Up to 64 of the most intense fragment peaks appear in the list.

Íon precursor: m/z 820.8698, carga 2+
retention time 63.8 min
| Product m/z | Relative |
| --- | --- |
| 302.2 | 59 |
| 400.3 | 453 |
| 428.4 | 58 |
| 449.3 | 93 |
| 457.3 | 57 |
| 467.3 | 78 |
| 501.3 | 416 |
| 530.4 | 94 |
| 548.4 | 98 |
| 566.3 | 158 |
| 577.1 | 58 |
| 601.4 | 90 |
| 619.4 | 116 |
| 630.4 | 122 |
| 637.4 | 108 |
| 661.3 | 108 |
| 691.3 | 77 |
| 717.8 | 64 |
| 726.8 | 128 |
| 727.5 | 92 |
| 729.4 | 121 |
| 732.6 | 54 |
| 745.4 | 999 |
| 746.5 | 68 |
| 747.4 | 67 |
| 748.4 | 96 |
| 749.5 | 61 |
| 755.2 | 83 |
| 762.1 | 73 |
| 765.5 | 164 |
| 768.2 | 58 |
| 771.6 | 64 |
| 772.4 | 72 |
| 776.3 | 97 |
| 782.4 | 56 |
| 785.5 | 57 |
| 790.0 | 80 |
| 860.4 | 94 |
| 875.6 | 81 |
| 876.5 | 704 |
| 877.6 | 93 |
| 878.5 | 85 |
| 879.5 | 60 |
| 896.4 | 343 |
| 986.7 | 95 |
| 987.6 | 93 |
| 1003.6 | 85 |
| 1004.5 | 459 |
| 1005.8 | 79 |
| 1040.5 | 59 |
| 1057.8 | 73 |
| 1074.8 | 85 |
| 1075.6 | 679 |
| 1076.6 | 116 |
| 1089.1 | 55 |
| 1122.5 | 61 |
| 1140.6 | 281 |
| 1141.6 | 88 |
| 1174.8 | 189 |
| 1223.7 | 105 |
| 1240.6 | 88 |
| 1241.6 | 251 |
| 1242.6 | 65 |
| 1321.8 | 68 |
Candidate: STMFVAQMN(+0.98)ETPGAR
Assignment confidence: 99%
Mods: deamidation on N9; Molecular formula: C68H109N19O24S2; Error: -5.1 ppm; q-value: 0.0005
Assigned peaks:
745.4: y7
876.5: y8
1075.6: y10
1004.5: y9
400.3: y4
501.3: y5
896.4: b8
1140.6: b10
1241.6: b11
1174.8: y11
765.5: b7
566.3: b5
630.4: y6
1076.6: y10 isotope
619.4: b6-H2O
637.4: b6
1223.7: b11-H2O
548.4: b5-H2O
748.4: b7-NH3
877.6: y8 isotope
449.3: b4-H2O
1141.6: b10 isotope
467.3: b4
746.5: y7 isotope
1242.6: b11 isotope
749.5: b7-NH3 isotope
1122.5: b10-H2O
302.2: b3-H2O

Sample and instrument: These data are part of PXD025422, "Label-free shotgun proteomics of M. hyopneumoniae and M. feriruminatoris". Organisms in this study: Mesomycoplasma hyopneumoniae 232 and Mycoplasma feriruminatoris. Recorded for this sample: strain: 232; material: cells; medium: Hayflick medium without glucose with 0.5% sodium pyruvate; time: 48 h growth. The digestion used trypsin. Fragmentation: CID; instrument: LTQ Orbitrap Velos. Fragments were measured at unit resolution, so match them within 0.5 m/z.